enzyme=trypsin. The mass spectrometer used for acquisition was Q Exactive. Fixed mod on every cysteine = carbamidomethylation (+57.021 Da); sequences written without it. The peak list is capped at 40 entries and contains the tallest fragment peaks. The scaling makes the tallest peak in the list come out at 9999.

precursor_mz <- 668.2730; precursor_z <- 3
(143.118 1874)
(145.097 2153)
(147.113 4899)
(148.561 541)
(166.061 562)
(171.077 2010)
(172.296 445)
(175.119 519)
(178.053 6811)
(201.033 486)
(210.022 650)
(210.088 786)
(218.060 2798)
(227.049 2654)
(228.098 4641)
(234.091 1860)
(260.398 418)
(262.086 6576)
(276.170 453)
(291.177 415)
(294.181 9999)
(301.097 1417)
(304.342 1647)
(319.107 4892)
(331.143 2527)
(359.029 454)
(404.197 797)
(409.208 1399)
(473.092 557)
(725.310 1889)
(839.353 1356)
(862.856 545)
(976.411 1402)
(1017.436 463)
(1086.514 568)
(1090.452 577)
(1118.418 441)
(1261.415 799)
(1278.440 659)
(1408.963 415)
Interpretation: TCGLCGTYNHNSNDDFK (prob. 99%)
Chemical formula: C81H119N25O31S2
Precursor error: +1.3 ppm
Intensity explained: 57%
Cleavages seen: 9 of 16
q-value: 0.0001
Precursor neutral mass: 2001.797 Da
Matched peaks: 147.113: y1 | 218.060: internal CG | 234.091: a2 | 262.086: b2 | 276.170: y2-H2O | 294.181: y2 | 301.097: b3-H2O | 319.107: b3 | 331.143: internal CGL | 409.208: y3 | 725.310: y6 | 839.353: y7 | 862.856: y15-NH3^2 | 976.411: y8 | 1090.452: y9